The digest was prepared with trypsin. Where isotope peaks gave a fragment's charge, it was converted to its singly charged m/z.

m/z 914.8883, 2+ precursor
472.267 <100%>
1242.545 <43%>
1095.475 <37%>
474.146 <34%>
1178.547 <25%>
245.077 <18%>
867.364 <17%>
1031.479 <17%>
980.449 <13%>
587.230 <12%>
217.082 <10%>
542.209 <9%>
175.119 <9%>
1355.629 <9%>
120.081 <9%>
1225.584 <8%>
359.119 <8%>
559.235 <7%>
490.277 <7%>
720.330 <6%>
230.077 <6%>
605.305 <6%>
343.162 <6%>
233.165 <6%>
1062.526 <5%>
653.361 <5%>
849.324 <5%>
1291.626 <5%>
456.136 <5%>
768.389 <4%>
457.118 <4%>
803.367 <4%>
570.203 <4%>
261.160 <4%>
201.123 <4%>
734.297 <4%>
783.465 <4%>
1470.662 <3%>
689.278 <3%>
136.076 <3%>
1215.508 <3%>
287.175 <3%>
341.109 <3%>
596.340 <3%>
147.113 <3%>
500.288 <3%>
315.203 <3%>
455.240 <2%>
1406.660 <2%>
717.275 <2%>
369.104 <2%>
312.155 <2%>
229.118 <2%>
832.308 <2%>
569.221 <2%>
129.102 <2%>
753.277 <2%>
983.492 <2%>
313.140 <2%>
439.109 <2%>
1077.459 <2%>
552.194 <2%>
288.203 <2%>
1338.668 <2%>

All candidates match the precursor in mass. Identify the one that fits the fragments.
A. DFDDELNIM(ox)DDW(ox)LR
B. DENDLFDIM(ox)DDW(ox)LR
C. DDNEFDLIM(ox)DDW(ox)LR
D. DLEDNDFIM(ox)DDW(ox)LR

B, which is DENDLFDIM(ox)DDW(ox)LR. Series b and y, matched ions: 8 for A, 17 for B, 10 for C and 11 for D.

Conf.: 0.90
Peak identities: y1 = 175.119; y2 = 288.203; y3 = 490.277; y4 = 605.305; y5 = 720.330; y6 = 867.364; y7 = 980.449; y8 = 1095.475; y9 = 1242.545; y10 = 1355.629; y11 = 1470.662; b2 = 245.077; b3 = 359.119; b4 = 474.146; b5 = 587.230; b6 = 734.297; b7 = 849.324; y3-H2O = 472.267; y6-CH4SO = 803.367; y8-CH4SO = 1031.479; y8-H2O = 1077.459; y9-CH4SO = 1178.547; y10-CH4SO = 1291.626; y11-CH4SO = 1406.660; b3-H2O = 341.109; b4-H2O = 456.136; b4-NH3 = 457.118; b5-H2O = 569.221; b5-NH3 = 570.203; b6-NH3 = 717.275; a2 = 217.082; a5 = 559.235; DL-CO internal = 201.123; DL internal = 229.118; ND internal = 230.077; LF-CO internal = 233.165; LF internal = 261.160; NDL internal = 343.162; imm(F) = 120.081